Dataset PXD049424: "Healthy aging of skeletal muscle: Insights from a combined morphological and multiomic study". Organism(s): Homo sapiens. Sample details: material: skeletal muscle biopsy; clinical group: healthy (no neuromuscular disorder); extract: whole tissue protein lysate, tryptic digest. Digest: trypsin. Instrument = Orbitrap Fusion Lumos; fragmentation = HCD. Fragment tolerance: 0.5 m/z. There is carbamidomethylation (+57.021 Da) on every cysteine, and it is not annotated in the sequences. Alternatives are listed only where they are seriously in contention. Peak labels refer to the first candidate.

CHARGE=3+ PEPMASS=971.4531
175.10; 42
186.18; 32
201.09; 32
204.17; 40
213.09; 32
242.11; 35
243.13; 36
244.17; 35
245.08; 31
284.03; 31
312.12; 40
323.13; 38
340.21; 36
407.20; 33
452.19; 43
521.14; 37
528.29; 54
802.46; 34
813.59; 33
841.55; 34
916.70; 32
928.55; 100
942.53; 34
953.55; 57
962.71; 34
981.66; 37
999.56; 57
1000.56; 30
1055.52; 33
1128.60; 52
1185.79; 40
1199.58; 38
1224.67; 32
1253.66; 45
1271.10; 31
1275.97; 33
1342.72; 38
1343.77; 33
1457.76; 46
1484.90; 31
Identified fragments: y2-H2O = 186.18, y2 = 204.17, b3-H2O = 340.21, y7 = 841.55, y8 = 928.55, y9 = 999.56, y9 13C = 1000.56, b9-NH3 = 1055.52, y10 = 1128.60, y11 = 1199.58, b11-H2O = 1253.66, b12 or y24 2+ = 1342.72, y13 = 1457.76
Best match: Q(deam)VEQEKSELQAALEEAEASLEHEEGK [0.50]; else QVEQ(deam)EKSELQAALEEAEASLEHEEGK [0.35]
Protein match: Myosin-1 (MYH1, P12882)
Measured neutral mass: 2911.337 Da